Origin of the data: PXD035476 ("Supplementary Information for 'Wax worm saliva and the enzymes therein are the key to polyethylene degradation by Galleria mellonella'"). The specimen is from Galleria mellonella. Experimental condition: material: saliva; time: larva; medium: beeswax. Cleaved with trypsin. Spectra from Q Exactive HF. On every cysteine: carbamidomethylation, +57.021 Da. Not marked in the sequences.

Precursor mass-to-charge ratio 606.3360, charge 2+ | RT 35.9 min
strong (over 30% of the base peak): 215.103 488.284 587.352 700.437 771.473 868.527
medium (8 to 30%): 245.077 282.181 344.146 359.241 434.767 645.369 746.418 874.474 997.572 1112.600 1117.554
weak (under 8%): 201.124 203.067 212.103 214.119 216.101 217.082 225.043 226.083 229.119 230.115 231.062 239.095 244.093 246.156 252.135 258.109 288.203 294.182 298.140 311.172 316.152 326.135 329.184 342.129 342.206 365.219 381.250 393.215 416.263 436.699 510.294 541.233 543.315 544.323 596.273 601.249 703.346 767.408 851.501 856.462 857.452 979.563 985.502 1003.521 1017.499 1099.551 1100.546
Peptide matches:
1. VDEPALVEIAR (99%)
PTMs: none | Theoretical neutral mass: 1210.6558 Da | Error: +1.4 ppm | Bonds covered: 9 of 10 | Protein match: Aldo-keto reductase AKR2E4-like (LOC113510498, A0ABM3N0K6) | Protein positions: 244-254 | Observed mass: 1210.657 Da
Matched peaks: internal VE-CO = 201.124; b2 = 215.103; internal DE-CO = 217.082; internal VE = 229.119; internal DE = 245.077; y2 = 246.156; internal PAL = 282.181; y5++ = 294.182; internal EPA = 298.140; a3 = 316.152; b3-H2O = 326.135; internal DEP = 342.129; y6-NH3++ = 342.206; b3 = 344.146; y3 = 359.241; internal PALV = 381.250; y8++ = 434.767; y4 = 488.284; internal PALVE = 510.294; y5 = 587.352; y6 = 700.437; y7 = 771.473; y8-NH3 = 851.501; y8 = 868.527; y9-H2O = 979.563; y9 = 997.572; y10 = 1112.600